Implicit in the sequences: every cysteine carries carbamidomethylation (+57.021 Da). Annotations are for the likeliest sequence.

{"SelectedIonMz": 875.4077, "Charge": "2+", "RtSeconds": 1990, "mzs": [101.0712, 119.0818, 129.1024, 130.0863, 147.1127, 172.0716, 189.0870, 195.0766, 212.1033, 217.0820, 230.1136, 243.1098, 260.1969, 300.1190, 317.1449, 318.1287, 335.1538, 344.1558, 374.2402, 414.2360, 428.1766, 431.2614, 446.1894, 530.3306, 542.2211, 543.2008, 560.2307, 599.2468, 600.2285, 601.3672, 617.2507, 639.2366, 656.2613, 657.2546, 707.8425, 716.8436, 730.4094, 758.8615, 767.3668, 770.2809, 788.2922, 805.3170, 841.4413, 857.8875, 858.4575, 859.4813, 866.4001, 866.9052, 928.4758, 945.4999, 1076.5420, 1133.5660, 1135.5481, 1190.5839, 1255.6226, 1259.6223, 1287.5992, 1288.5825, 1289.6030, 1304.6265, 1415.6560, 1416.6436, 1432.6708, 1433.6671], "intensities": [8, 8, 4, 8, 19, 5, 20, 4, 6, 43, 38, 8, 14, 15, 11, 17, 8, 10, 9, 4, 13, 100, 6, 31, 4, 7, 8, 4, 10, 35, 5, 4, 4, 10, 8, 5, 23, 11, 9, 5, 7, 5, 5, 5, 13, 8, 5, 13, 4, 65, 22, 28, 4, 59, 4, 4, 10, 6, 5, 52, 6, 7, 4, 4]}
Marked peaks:
147.11 → y1 +K
260.20 → y2 +I
374.24 → y3 +N
431.26 → y4 +G
530.33 → y5 +V
601.37 → y6 +A
730.41 → y7 +E
945.50 → y9 +SQ
1076.54 → y10 +M
1133.57 → y11 +G
1190.58 → y12 +G
1304.63 → y13 +N
716.84 → y14²⁺ +Q
767.37 → y15²⁺ +T
217.08 → b2 +SE
318.13 → b3 +T
446.19 → b4 +Q
560.23 → b5 +N
617.25 → b6 +G
805.32 → b8 +GM
129.10 → y1-H2O
130.09 → y1-NH3
414.24 → y4-NH3
841.44 → y8-NH3
928.48 → y9-NH3
1287.60 → y13-NH3
1415.66 → y14-NH3
707.84 → y14-H2O²⁺
758.86 → y15-NH3²⁺
300.12 → b3-H2O
428.18 → b4-H2O
542.22 → b5-H2O
543.20 → b5-NH3
599.25 → b6-H2O
600.23 → b6-NH3
656.26 → b7-H2O
788.29 → b8-NH3
189.09 → a2
866.40 → prec-H2O²⁺
172.07 → internal NG
212.10 → internal TQ-H2O
230.11 → internal TQ
243.11 → internal QN
344.16 → internal TQN
101.07 → immonium Q
Proposed sequence: SETQNGGMSQEAVGNIK, probability 0.99
Modifications: none
Formula: C69H116N22O29S
Mass error: +0.5 ppm
Bonds covered: 14 of 16
Source protein: ATP-dependent RNA helicase DDX18 (DDX18, Q9NVP1)
Species: Homo sapiens
Neutral mass: 1748.801 Da
Order not fixed by the main ion series: S1-E2, S9-Q10

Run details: organism=Homo sapiens. Sample details: extract: whole proteome; method: triplex SILAC (light/medium/heavy), basic reversed-phase fractionation, Q Exactive; silac mix: light DMSO, medium lenalidomide 1 uM, heavy lenalidomide 10 uM; fraction: 10. Ion dissociation was performed by HCD.